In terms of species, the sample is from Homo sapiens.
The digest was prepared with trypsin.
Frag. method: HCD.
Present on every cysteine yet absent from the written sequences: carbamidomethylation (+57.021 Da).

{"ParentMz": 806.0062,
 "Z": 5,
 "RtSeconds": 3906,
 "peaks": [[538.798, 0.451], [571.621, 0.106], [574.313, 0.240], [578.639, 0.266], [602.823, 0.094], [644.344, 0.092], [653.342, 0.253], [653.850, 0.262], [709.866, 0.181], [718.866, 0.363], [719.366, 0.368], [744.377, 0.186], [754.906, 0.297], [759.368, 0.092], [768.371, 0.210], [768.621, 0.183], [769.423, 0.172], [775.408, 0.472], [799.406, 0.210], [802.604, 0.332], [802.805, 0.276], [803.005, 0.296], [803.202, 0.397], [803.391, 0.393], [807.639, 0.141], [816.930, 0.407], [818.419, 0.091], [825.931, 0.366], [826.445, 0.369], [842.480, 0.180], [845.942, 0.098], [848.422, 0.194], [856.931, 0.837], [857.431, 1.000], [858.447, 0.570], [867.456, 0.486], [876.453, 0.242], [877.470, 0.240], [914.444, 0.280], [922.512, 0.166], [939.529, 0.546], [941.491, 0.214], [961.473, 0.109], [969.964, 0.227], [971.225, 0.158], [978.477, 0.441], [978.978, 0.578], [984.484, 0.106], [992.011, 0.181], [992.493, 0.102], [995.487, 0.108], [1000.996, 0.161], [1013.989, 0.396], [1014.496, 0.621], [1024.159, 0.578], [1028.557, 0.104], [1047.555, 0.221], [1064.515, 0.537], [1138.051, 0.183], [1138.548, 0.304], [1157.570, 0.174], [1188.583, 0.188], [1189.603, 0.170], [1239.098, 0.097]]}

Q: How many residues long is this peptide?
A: It has 34 residues.

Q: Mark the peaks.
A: {"857.431": "y13++ iso1", "856.931": "y13++", "1014.496": "y16++ iso1", "978.978": "y15++ iso1", "939.529": "b8+", "1064.515": "y17++", "867.456": "b16-H2O++", "775.408": "b14++", "538.798": "b9++", "978.477": "y15++", "816.930": "b15-H2O++", "803.202": "prec-NH3^5 iso3", "1013.989": "y16++", "826.445": "b7+", "719.366": "b13++ iso1", "825.931": "b15++", "718.866": "b13++", "802.604": "prec-NH3^5", "1138.548": "y18++ iso1", "803.005": "prec-NH3^5 iso2", "914.444": "y14++", "802.805": "prec-NH3^5 iso1", "653.342": "b12++", "876.453": "b16++", "574.313": "b10++", "969.964": "y15-NH3++", "941.491": "b17-NH3++", "799.406": "y12-H2O++", "848.422": "y13-NH3++", "1188.583": "y19++", "1138.051": "y18++", "992.011": "b18-NH3++", "709.866": "b13-H2O++", "1157.570": "b21++", "769.423": "b6+", "922.512": "y7+", "571.621": "y13+++", "1239.098": "y20++", "602.823": "b11++", "644.344": "b12-H2O++"}

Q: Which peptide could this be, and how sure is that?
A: IIRQEEGLHAGTMLTTFTAQDPDRYMQQNIRYTK, probability 99%

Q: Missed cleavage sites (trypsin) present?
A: 3 altogether: after R3, R24 and R31.